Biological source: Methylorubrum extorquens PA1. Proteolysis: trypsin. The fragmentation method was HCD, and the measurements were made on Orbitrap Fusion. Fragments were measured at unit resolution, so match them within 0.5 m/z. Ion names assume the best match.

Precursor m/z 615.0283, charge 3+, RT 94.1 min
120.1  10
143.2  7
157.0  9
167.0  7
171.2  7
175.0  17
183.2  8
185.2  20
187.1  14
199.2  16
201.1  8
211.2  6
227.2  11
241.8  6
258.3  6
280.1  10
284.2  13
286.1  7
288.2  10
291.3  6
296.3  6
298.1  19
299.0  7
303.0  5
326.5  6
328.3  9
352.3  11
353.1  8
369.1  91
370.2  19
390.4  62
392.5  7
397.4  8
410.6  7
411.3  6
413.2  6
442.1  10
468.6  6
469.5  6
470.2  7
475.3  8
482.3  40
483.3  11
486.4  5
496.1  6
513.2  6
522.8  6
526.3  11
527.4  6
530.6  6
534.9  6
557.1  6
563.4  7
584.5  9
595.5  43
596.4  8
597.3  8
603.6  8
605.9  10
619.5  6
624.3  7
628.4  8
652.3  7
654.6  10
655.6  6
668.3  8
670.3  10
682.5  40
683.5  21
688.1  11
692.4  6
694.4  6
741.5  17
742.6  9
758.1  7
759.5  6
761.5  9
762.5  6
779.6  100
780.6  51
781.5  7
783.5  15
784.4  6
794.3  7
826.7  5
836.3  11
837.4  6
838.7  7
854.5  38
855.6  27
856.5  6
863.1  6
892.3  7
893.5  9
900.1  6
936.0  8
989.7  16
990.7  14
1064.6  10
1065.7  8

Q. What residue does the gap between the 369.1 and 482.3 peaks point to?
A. The difference is 113.2, which corresponds to leucine or isoleucine (L/I), residue mass 113.1.

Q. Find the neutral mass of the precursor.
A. 1842.063 Da, from (m/z − 1.00728) × 3.

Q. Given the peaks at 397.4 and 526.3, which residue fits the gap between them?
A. The residue mass of glutamate (E) is 129.0, which matches the gap of 128.9.

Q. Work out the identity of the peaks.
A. y1 +R (175.0); y3 +PP (369.1); y3++ (185.2); y4 +L (482.3); y5 +L (595.5); y6 +S (682.5); y7 +P (779.6); y7++ (390.4); y9 +PL (989.7); b2 +IL (227.2); b3 +G (284.2); b4 +I (397.4); b5 +E (526.3); b8 +GAE (783.5); b9 +A (854.5); b11 +PL (1064.6); y3-NH3 (352.3); y7-H2O (761.5); a2 (199.2); y3 13C (370.2); y4 13C (483.3); y5 13C (596.4); y6 13C (683.5); b8 13C (784.4); b11 13C (1065.7)

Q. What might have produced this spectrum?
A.
  ILGIEGAEAPLPSLLPPR, probability 0.99

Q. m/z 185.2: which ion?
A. The peak at m/z 185.2 belongs to y3++, i.e. the last 3 residues (PPR), charge 2+.